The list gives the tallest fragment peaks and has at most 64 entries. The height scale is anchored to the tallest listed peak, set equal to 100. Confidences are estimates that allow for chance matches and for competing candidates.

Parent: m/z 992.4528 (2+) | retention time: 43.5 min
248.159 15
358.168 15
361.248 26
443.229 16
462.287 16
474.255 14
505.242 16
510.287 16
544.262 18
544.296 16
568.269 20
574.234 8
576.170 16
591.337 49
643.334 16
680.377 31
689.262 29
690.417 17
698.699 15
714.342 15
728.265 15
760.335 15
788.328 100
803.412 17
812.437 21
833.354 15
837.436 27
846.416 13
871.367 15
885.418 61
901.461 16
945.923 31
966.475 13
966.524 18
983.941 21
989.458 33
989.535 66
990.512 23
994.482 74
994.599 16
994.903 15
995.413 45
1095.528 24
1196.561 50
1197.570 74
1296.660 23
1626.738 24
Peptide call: IEDTDDVTEEM[+15.9949]VETTLK (99%)
Elemental formula: C81H134N18O37S
Calculated monoisotopic mass: 1982.8878 Da
Mass error: +1.6 ppm
Order taken from the database: I1-D3, T4-D5, M11-V12, T15-K17
Annotation:
361.248 → y3
462.287 → y4
591.337 → y5
837.436 → y7
966.475 → y8
1095.528 → y9
1196.561 → y10
1626.738 → y14
574.234 → b5
689.262 → b6
788.328 → b7
871.367 → b8-H2O
760.335 → a7
983.941 → precursor-NH3++
1197.570 → y10 isotope

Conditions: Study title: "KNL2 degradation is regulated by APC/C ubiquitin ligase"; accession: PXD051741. Species sampled: Arabidopsis thaliana. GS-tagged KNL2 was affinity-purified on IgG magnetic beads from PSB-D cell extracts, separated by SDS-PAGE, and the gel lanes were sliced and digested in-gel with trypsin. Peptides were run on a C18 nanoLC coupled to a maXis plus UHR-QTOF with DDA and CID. Recorded for this sample: extract: IgG bead affinity purification, in-gel tryptic digest. Protease: trypsin. Measured on maXis.